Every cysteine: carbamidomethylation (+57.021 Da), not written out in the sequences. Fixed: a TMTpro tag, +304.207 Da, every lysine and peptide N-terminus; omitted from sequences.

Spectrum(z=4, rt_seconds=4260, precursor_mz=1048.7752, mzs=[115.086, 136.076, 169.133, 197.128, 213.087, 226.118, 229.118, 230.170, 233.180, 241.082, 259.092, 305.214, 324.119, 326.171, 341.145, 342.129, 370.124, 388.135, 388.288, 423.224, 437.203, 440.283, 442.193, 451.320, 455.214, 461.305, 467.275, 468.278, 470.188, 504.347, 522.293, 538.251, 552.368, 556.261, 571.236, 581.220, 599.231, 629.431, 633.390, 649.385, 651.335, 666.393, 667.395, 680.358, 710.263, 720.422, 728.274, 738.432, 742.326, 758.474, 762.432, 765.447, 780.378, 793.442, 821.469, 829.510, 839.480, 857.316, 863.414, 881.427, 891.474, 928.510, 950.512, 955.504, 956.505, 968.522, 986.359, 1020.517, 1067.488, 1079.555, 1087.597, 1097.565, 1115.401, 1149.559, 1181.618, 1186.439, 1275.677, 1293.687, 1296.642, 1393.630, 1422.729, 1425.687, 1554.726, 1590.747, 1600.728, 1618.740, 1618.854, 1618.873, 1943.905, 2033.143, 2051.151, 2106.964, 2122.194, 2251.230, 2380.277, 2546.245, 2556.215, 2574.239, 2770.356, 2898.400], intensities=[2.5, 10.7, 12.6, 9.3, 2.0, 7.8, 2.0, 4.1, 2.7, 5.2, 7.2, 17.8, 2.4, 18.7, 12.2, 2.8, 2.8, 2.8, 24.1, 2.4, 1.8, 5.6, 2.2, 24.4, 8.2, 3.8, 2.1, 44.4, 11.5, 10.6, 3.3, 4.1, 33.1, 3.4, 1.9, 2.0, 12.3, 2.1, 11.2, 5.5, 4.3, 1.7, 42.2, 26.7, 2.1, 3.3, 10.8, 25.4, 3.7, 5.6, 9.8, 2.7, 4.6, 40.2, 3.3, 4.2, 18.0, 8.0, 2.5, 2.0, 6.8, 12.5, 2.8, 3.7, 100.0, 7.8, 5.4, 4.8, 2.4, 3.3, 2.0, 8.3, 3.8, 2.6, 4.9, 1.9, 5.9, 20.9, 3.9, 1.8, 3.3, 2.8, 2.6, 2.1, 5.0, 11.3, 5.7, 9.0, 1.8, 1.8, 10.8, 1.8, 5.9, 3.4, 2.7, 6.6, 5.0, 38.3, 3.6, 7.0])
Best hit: YPDLYPQDEEEEEEAKPVEPVEETADTK
Probability correct: 0.99
Competing matches: none in contention
Modifications: only the fixed ones
Calculated mass: 4191.0729 Da
Mass error: -0.3 ppm
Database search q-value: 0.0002
Neutral mass: 4191.072 Da
Assignments:
451.320 → y1
552.368 → y2
667.395 → y3
738.432 → y4
839.480 → y5
968.522 → y6
1097.565 → y7
1293.687 → y9
1422.729 → y10
1618.854 → y12
2051.151 → y13
2122.194 → y14
2251.230 → y15
2380.277 → y16
468.278 → b1
680.358 → b3
793.442 → b4
956.505 → b5
1181.618 → b7
1296.642 → b8
1425.687 → b9
1554.726 → b10
2574.239 → b16
2770.356 → b18
649.385 → y3-H2O
720.422 → y4-H2O
821.469 → y5-H2O
950.512 → y6-H2O
1079.555 → y7-H2O
1275.677 → y9-H2O
2033.143 → y13-H2O
2556.215 → b16-H2O
440.283 → a1
765.447 → a4
928.510 → a5
2546.245 → a16
169.133 → int(PV-CO)
197.128 → int(PV)
213.087 → int(PD)
226.118 → int(PQ)
229.118 → int(DL)
241.082 → int(EE-H2O)
259.092 → int(EE)
326.171 → int(PDL)
341.145 → int(PQD)
370.124 → int(EEE-H2O)
388.135 → int(EEE)
423.224 → int(PVEP)
455.214 → int(EPVE)
470.188 → int(PQDE)
504.347 → int(AK)
522.293 → int(PVEPV)
556.261 → int(PVEET)
599.231 → int(PQDEE)
629.431 → int(KPV)
633.390 → int(EAK)
651.335 → int(PVEPVE)
728.274 → int(PQDEEE)
758.474 → int(KPVE)
762.432 → int(EEAK)
136.076 → Y immonium
305.214 → tag ion

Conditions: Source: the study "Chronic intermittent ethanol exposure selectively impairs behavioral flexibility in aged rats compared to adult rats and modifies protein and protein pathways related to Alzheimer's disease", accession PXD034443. The sample was prepared from Rattus norvegicus. Experimental condition: material: hippocampus; time: aged (70 weeks old at start); tmt mix: ethanol gavage and water gavage rats; fraction: 7. The peptides come from proteins digested with trypsin. Spectra were acquired on Q Exactive HF.